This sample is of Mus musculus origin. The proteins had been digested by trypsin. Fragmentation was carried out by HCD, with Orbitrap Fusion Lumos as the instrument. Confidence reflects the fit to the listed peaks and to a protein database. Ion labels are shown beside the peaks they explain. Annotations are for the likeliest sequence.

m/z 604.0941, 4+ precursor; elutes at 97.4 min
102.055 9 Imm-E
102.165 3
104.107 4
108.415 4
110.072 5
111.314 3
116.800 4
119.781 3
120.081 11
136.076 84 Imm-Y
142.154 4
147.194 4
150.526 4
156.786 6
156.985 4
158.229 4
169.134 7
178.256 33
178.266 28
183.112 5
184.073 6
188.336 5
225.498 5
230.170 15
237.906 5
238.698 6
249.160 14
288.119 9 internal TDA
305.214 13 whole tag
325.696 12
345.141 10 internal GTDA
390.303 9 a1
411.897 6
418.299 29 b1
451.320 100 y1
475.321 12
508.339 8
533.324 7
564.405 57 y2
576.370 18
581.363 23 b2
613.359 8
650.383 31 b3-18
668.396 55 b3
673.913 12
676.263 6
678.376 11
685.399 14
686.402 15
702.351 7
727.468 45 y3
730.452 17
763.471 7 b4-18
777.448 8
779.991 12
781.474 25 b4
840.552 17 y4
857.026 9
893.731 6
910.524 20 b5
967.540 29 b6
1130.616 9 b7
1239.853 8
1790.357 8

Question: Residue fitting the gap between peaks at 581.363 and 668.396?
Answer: The peaks are 87.033 apart, matching serine (S) with residue mass 87.032.

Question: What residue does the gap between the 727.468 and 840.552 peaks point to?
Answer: The residue mass of leucine or isoleucine (L/I) is 113.084, which matches the gap of 113.084.

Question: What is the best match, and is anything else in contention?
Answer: [+304.2071]-LYSLEGYGTDAVIYIK[+304.2071]
Est. probability: 0.99